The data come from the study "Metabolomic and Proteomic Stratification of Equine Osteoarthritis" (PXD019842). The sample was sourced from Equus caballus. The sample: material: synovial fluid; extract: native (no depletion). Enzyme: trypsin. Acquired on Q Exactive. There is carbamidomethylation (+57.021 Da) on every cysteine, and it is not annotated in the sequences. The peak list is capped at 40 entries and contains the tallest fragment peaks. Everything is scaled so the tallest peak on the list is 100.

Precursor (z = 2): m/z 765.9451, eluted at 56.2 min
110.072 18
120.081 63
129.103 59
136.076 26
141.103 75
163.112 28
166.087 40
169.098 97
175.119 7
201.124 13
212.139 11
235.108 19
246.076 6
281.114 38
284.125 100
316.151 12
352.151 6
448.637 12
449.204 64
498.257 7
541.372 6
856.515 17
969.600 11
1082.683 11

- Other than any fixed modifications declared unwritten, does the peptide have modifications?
  None to report.

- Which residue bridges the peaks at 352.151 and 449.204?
  Here the gap is 97.053, a match for proline (P) with its residue mass of 97.053.

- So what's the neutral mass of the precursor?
  1529.876 Da, where the mass equals 2 times (m/z − 1.00728).

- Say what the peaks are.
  {"166.087": "y1 +F", "281.114": "y2 +D", "352.151": "y3 +A", "449.204": "y4 +P", "541.372": "b5", "856.515": "b8 +LSD", "969.600": "b9 +L", "1082.683": "b10 +L", "284.125": "int(PAD)", "316.151": "int(LSD)", "120.081": "Imm-F"}

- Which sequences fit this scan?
  LKVSLLSDLLPADF
Confidence: firm
Competing matches: none in contention

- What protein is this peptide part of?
  Fibrinogen A-alpha chain (O97641), residues 54 to 67 (shared; other genes: 1).

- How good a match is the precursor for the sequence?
  Calculated m/z 765.9425 implies an error of +3.4 ppm.

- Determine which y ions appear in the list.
  y1, y2, y3 and y4.